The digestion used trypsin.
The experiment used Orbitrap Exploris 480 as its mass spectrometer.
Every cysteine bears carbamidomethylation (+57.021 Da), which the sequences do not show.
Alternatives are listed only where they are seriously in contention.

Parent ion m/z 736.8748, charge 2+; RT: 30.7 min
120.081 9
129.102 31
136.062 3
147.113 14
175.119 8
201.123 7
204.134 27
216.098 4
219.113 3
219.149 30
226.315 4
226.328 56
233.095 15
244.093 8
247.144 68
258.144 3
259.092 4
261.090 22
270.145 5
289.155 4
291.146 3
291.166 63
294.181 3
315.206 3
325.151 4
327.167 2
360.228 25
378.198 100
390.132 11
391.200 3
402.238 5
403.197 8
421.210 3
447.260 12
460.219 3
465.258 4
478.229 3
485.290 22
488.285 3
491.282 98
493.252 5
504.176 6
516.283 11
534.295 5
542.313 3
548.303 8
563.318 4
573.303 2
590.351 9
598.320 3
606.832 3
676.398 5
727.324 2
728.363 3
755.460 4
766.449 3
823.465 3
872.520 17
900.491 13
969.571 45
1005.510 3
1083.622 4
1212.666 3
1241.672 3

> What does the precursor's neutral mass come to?
Applying (m/z − 1.00728) × 2 yields 1471.735 Da.

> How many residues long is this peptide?
Residue count: 14.

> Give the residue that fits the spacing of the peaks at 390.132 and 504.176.
Spacing 114.044 -> asparagine (N), residue mass 114.043.

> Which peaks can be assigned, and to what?
147.113 = y1 +K | 204.134 = y2 +G | 291.166 = y3 +S | 491.282 = y5 +SL | 548.303 = y6 +G | 676.398 = y7 +K | 872.520 = y9 +PV | 969.571 = y10 +P | 485.290 = y10^2 | 1083.622 = y11 +N | 542.313 = y11^2 | 1212.666 = y12 +E | 606.832 = y12^2 | 261.090 = b2 +ME | 390.132 = b3 +E | 504.176 = b4 +N | 129.102 = y1-H2O | 598.320 = y12-NH3^2 | 233.095 = a2 | 728.363 = parent-NH3^2 | 201.123 = int(SL) | 216.098 = int(EN-CO) | 244.093 = int(EN) | 258.144 = int(GSL) | 259.092 = int(EE) | 294.181 = int(PPV)

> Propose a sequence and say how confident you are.
#1 MEENPPVKGSLSGK | 99%

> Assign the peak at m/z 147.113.
m/z 147.113 represents y1, namely the last residue (K), charge 1+.

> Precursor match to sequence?
Theoretical m/z = 736.8743, thus error = +0.7 ppm.

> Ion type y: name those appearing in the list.
y1, y2, y3, y5, y6, y7, y9, y10, y11 and y12.